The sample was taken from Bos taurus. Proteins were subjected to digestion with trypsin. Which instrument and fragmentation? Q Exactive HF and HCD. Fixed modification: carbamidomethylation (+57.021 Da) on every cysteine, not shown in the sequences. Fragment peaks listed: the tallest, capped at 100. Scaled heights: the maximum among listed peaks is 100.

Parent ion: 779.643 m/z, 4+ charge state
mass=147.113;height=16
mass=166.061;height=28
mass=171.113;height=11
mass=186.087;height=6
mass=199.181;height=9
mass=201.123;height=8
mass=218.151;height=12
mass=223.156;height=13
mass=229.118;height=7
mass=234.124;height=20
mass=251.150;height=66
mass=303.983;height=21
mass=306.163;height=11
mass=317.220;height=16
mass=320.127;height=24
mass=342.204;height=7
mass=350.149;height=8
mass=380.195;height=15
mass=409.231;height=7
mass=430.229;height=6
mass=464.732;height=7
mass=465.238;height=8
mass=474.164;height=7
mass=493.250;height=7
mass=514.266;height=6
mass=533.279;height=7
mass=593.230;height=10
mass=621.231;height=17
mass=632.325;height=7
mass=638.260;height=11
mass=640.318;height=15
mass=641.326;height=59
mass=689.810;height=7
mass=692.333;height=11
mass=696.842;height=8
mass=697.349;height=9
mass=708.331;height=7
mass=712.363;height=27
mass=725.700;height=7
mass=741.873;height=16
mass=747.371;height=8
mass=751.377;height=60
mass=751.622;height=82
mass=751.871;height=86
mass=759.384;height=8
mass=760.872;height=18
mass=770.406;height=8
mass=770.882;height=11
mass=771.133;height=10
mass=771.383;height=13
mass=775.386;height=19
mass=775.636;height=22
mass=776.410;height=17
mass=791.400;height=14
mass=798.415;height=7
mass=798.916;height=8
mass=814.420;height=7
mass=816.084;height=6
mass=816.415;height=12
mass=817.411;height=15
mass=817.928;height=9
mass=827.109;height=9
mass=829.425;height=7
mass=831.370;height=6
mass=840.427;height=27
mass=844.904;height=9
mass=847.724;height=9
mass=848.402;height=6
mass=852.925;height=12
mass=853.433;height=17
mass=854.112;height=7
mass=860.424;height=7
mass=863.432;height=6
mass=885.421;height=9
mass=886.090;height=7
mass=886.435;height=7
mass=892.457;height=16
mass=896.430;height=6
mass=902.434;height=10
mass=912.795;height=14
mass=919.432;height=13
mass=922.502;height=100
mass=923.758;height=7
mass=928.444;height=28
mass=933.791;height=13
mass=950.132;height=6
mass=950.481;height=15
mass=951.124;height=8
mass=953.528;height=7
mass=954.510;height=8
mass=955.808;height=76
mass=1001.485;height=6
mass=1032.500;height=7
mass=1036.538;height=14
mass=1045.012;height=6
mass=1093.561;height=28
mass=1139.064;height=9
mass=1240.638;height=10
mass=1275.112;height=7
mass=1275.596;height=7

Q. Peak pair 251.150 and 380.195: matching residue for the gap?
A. Spacing 129.045 -> glutamate (E), residue mass 129.043.

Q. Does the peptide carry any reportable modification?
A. Negative.

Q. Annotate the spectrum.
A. 147.113 (y1), 218.151 (y2), 317.220 (y3), 692.333 (y6), 791.400 (y7), 928.444 (y8), 464.732 (y8++), 514.266 (y9++), 741.873 (y13++), 798.415 (y14++), 912.795 (y23+++), 955.808 (y24+++), 1001.485 (y25+++), 751.377 (y25++++), 251.150 (b2), 380.195 (b3), 632.325 (b10++), 696.842 (b11++), 760.872 (b12++), 817.411 (b13++), 852.925 (b14++), 1045.012 (b17++), 933.791 (b23+++), 201.123 (y2-NH3), 697.349 (y12-H2O++), 853.433 (y15-H2O++), 751.871 (b12-H2O++), 223.156 (a2), 775.386 (p-NH3++++), 493.250 (int. QQVH), 465.238 (y8++ iso1), 751.622 (y25++++ iso1), 775.636 (p-NH3++++ iso1), 798.916 (y14++ iso1)

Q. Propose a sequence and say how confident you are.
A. IHEEEVRELQEQLAQQQVHVEMDVAK - almost certain